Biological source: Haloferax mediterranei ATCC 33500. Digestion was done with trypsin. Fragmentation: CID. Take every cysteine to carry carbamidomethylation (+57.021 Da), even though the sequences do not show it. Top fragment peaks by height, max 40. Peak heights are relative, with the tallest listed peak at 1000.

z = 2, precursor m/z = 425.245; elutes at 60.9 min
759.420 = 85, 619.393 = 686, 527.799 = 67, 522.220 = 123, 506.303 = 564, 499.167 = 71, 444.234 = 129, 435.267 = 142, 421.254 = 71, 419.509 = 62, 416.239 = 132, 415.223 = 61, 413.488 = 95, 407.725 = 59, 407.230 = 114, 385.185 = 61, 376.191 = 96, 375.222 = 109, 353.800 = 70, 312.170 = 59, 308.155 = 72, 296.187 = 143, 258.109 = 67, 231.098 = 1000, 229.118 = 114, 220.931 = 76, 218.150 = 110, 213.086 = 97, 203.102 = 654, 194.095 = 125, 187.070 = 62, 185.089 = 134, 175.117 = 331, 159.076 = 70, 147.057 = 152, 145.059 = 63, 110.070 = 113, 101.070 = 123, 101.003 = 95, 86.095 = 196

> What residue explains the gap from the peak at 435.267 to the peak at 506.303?
A difference of 71.036 is observed; it matches alanine (A), residue mass 71.037.

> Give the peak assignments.
175.117 y1 | 435.267 y3 | 506.303 y4 | 619.393 y5 | 231.098 b2 | 415.223 b4 | 213.086 b2-H2O | 203.102 a2 | 416.239 parent-H2O++ | 86.095 L/I immonium

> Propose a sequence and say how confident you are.
TELAFLR
Posterior probability: 98%

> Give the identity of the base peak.
The annotation at m/z 231.098 is b2, which stands for the first 2 residues (TE), charge 1+.

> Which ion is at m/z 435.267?
mz=435.267; ion=y3; description=the last 3 residues (FLR), charge 1+